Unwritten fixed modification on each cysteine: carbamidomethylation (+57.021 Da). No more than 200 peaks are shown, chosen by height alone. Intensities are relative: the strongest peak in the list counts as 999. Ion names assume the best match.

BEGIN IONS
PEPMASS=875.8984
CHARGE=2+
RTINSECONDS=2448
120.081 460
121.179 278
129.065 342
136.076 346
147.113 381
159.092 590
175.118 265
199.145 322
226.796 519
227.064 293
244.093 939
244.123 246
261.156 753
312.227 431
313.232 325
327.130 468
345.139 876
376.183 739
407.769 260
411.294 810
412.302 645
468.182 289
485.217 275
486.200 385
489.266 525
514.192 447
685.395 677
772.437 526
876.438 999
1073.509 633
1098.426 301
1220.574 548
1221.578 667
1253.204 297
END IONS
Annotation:
m/z 147.113: y1 +K
m/z 261.156: y2 +N
m/z 376.183: y3 +D
m/z 489.266: y4 +I
m/z 685.395: y6 +PV
m/z 1073.509: y10
m/z 1220.574: y11 +F
m/z 244.093: b2 +QD
m/z 345.139: b3 +T
m/z 227.064: b2-NH3
m/z 327.130: b3-H2O
m/z 514.192: b4-NH3
m/z 120.081: immonium F
m/z 159.092: immonium W
m/z 1221.578: y11 13C
Candidate: QDTWFADDSPVIDNK (prob. 0.99)
Modified residues: none | Monoisotopic mass: 1749.7846 Da | Error: -1.3 ppm | Intensity explained: 53% | Backbone bonds with an ion: 9 of 14 | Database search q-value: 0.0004

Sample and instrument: The sample is from Olea europaea subsp. europaea. The study develops a workflow to analyse proteins and metabolites secreted by olive embryogenic cultures into their liquid conditioned medium, to explore factors affecting somatic embryogenesis competence. Secreted proteins were concentrated by lyophilization, precipitated, and identified by LC-MS/MS, while metabolites were profiled by NMR against fresh control medium. Experimental condition: strain: cultivar Galega vulgar, embryogenic line; material: conditioned culture medium (secretome). The digesting enzyme was trypsin. Mass spectrometer used: Orbitrap Exploris 240.